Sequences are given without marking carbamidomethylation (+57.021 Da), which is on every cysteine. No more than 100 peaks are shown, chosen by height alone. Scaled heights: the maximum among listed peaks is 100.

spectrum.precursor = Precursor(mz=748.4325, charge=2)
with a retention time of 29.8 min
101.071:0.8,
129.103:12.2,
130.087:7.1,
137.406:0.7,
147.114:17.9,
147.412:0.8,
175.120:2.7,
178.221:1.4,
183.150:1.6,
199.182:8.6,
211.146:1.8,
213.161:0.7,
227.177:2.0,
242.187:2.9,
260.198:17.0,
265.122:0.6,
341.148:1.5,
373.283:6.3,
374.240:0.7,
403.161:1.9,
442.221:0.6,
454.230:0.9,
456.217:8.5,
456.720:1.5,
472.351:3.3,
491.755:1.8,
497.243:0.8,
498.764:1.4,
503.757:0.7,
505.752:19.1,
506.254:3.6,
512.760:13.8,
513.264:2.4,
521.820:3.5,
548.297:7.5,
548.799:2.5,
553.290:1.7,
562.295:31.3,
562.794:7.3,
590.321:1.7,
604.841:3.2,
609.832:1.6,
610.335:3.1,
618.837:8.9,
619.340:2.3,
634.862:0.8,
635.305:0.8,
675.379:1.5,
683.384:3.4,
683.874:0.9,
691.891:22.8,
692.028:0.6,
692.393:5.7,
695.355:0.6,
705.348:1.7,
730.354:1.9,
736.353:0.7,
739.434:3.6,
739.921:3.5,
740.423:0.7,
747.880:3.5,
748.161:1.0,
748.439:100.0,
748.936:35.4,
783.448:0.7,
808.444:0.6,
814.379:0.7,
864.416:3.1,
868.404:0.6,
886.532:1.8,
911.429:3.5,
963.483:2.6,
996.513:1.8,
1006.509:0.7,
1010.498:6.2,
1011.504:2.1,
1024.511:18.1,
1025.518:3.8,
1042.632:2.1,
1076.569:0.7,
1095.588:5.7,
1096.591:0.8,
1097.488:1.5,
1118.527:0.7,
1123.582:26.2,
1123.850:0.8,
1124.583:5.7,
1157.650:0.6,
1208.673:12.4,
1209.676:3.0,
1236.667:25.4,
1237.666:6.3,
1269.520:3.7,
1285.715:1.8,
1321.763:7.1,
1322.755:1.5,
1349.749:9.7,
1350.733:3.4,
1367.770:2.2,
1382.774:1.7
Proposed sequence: IPQDRPTSEVLLK
Estimated confidence: 99%
Precursor mass error: +6.6 ppm
Order not shown by the fragments: P6-T7, S8-E9
Identified fragments:
101.071 → imm(Q)
129.103 → y1-H2O
130.087 → y1-NH3
147.114 → y1
183.150 → a2
199.182 → internal LL-CO
211.146 → b2
213.161 → internal VL
227.177 → internal LL
242.187 → y2-H2O
260.198 → y2
341.148 → internal PQD
373.283 → y3
454.230 → b4
472.351 → y4
497.243 → internal PQDR
503.757 → b9-H2O++
512.760 → b9++
513.264 → b9++ M+1
521.820 → y9++
553.290 → b10-H2O++
562.295 → b10++
562.794 → b10++ M+1
609.832 → b11-H2O++
610.335 → b5
618.837 → b11++
619.340 → b11++ M+1
675.379 → b12++
691.891 → y12++
692.393 → y12++ M+1
695.355 → internal PQDRPT
739.434 → precursor-H2O++
739.921 → precursor-NH3++
740.423 → precursor-NH3++ M+1
748.439 → precursor++
748.936 → precursor++ M+1
808.444 → b7
886.532 → y8
996.513 → a9
1006.509 → b9-H2O
1024.511 → b9
1025.518 → b9 M+1
1042.632 → y9
1095.588 → a10
1096.591 → a10 M+1
1123.582 → b10
1124.583 → b10 M+1
1157.650 → y10
1208.673 → a11
1209.676 → a11 M+1
1236.667 → b11
1237.666 → b11 M+1
1285.715 → y11
1321.763 → a12
1322.755 → a12 M+1
1349.749 → b12
1350.733 → b12 M+1
1382.774 → y12

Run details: Sample conditions: run type: standard; material: synthetic tryptic peptide pool. Setup: Orbitrap Fusion ETD, HCD. The sample consists of synthetic peptides.